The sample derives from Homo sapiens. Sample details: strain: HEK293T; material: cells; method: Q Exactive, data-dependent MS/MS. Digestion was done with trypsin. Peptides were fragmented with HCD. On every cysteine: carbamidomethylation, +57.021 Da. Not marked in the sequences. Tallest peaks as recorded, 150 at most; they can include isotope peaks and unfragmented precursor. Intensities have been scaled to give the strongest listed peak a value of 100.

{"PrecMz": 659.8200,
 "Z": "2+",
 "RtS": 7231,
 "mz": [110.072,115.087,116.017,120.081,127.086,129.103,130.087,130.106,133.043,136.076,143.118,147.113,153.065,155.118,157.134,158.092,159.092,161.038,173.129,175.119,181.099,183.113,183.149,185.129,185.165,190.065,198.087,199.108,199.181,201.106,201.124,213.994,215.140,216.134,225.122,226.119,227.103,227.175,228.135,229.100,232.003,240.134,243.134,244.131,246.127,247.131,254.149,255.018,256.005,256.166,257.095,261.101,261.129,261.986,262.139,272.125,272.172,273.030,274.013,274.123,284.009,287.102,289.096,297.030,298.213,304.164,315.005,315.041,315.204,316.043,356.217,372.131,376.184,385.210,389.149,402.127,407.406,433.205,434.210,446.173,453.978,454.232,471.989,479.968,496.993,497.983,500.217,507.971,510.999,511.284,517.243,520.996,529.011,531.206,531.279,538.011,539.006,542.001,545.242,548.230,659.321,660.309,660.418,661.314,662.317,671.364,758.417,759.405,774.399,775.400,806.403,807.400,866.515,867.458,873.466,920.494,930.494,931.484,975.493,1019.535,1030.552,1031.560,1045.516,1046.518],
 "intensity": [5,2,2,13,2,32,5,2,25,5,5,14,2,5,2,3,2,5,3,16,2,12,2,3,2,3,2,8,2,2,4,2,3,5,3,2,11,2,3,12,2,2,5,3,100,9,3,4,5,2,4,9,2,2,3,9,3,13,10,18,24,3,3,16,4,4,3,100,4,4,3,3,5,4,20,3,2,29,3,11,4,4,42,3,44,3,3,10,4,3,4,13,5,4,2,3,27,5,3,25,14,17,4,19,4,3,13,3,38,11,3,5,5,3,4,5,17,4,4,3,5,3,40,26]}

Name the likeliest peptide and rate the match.
1) CLDGVLIDGNDK: high

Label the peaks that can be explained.
147.113 y(1), 262.139 y(2), 376.184 y(3), 433.205 y(4), 548.230 y(5), 774.399 y(7), 873.466 y(8), 930.494 y(9), 1045.516 y(10), 274.123 b(2), 389.149 b(3), 446.173 b(4), 545.242 b(5), 129.103 y(1)-H2O, 130.087 y(1)-NH3, 244.131 y(2)-H2O, 531.206 y(5)-NH3, 133.043 a(1), 246.127 a(2), 517.243 a(5), 272.125 DGV internal, 385.210 LDGV internal, 402.127 DGND internal, 130.106 y(1)-H2O M+1, 247.131 a(2) M+1, 434.210 y(4) M+1, 775.400 y(7) M+1, 1046.518 y(10) M+1

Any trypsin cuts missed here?
No, none.

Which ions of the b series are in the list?
b2, b3, b4 and b5.

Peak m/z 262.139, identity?
Ion: y(2). m/z: 262.139. Corresponds to the last 2 residues (DK), charge 1+.